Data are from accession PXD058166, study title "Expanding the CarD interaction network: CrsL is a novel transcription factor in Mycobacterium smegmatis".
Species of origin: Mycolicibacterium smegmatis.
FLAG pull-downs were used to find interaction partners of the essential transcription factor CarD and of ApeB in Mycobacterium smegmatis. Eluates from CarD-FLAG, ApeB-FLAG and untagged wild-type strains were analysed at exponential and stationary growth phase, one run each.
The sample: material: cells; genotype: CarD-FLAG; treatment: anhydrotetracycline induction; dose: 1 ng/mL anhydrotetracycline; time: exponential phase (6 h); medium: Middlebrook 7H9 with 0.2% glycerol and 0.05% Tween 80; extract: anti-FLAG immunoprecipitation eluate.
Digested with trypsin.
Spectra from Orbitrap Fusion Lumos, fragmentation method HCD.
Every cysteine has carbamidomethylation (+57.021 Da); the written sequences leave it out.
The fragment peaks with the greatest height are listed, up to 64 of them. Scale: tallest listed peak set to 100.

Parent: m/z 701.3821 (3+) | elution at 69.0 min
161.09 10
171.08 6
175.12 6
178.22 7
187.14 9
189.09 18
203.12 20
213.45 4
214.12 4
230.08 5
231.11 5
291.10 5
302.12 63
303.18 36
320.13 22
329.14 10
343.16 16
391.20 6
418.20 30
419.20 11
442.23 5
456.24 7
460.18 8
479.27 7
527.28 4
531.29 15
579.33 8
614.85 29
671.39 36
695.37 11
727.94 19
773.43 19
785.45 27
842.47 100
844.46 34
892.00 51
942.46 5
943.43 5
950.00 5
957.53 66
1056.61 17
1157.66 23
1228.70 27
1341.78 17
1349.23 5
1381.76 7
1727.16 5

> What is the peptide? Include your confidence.
STMVNDILATVLANKLN[+0.9840]GAR
Match confidence: 0.99

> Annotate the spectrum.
{"a2": 161.09, "b2-H2O": 171.08, "y1": 175.12, "b2": 189.09, "int. MV-CO": 203.12, "int. VN": 214.12, "int. ND": 230.08, "int. MV": 231.11, "b3-H2O": 302.12, "y3": 303.18, "b3": 320.13, "int. VND": 329.14, "int. NDI": 343.16, "a4": 391.20, "y4": 418.20, "b4": 419.20, "int. VNDI": 442.23, "int. NDIL": 456.24, "int. MVND": 460.18, "y9(2+)": 479.27, "y5": 531.29, "y11(2+)": 579.33, "y12(2+)": 614.85, "y13(2+)": 671.39, "precursor-H2O(3+)": 695.37, "y14(2+)": 727.94, "y7": 773.43, "y15(2+)": 785.45, "y16(2+)": 842.47, "y8": 844.46, "y17(2+)": 892.00, "y10": 1056.61, "y11": 1157.66, "y12": 1228.70, "y13": 1341.78}

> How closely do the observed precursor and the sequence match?
The mass error is +2.1 ppm, as the calculated m/z is 701.3807.

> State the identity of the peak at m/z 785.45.
The ion y15(2+) accounts for m/z 785.45: the last 15 residues (DILATVLANKLNGAR), charge 2+.